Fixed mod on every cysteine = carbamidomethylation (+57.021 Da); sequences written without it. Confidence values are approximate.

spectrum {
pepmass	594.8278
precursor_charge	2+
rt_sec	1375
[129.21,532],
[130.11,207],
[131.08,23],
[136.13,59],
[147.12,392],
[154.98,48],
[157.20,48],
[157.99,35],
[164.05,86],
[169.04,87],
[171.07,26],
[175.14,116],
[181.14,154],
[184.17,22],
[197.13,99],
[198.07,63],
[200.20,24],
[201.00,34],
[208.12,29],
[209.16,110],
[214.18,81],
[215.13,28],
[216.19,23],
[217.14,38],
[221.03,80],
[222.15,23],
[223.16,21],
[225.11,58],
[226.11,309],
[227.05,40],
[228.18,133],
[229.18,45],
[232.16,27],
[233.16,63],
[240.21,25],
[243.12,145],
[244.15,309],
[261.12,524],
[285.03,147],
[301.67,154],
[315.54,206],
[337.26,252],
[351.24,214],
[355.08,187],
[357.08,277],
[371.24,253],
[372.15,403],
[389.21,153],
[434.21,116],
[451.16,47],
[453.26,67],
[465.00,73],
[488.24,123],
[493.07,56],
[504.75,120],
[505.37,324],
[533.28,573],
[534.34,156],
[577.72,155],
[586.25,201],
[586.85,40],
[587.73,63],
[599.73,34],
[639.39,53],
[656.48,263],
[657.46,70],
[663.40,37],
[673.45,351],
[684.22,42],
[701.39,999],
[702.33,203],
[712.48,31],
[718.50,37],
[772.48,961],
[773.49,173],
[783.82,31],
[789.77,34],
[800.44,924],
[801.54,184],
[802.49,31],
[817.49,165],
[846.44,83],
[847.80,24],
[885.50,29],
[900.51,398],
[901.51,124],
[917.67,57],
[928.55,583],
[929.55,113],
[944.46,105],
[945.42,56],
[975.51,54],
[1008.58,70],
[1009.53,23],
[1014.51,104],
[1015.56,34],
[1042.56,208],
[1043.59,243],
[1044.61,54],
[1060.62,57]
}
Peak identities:
- y1-H2O, 129.21
- Y immonium, 136.13
- y1, 147.12
- b2-NH3, 197.13
- b2, 214.18
- a3 or y2-H2O, 243.12
- y2-NH3, 244.15
- y2, 261.12
- b7^2+, 351.24
- y3-H2O, 371.24
- y3-NH3, 372.15
- y3, 389.21
- b4, 434.21
- y4, 488.24
- b5, 533.28
- b5 iso1, 534.34
- y6-NH3, 639.39
- y6, 656.48
- y6 iso1, 657.46
- b7, 701.39
- b7 iso1, 702.33
- b8, 800.44
- b8 iso1, 801.54
- b9, 928.55
- b9 iso1, 929.55
- y9, 975.51
- a10, 1014.51
- b10, 1042.56
Best candidate: GRGYVPAVQNK
Match confidence: 0.99
Chemical formula: C52H85N17O15 | Error: -0.0 ppm | Backbone bonds with an ion: 7 of 10 | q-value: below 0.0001 | Species: Mycolicibacterium smegmatis | Observed mass: 1187.641 Da

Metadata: Organism(s): Mycolicibacterium smegmatis. Sample conditions: material: whole cells; medium: Middlebrook 7H9; time: mid-exponential phase (OD600 0.8); genotype: nagA deletion mutant. Proteins were cut into peptides with trypsin. The peptides were measured on Orbitrap Fusion. Fragment masses are of low resolution, good to about 0.5 m/z.